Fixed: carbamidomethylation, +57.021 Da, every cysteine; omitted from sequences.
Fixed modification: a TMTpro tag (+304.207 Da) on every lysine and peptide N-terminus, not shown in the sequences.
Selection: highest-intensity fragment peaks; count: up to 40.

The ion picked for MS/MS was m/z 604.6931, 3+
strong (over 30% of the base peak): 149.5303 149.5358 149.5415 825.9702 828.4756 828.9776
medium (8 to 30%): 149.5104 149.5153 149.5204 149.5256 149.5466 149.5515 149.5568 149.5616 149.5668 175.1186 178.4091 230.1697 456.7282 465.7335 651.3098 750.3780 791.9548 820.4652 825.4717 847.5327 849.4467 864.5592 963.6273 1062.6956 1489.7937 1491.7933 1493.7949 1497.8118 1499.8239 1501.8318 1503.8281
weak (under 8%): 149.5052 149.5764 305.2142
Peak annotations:
  175.1186 y1
  864.5592 y5
  963.6273 y6
  1062.6956 y7
  651.3098 b3
  750.3780 b4
  849.4467 b5
  847.5327 y5-NH3
  305.2142 intact tag
Possible identities:
- GCEVVVSGKLR (prob. 99%)
Modifications: only the fixed ones | Chemical formula: C66[13C]14H140N18[15N]4O22S | Theoretical neutral mass: 1811.0584 Da | Precursor error: -0.5 ppm | Share of listed intensity explained: 16% | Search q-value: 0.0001 | Protein match: Small ribosomal subunit protein uS3 (RPS3, P23396) | Measured neutral mass: 1811.057 Da

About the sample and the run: Species of origin: Homo sapiens. Peptides were generated by digestion with trypsin. The instrument in this experiment was Orbitrap Fusion Lumos; ions were fragmented by HCD.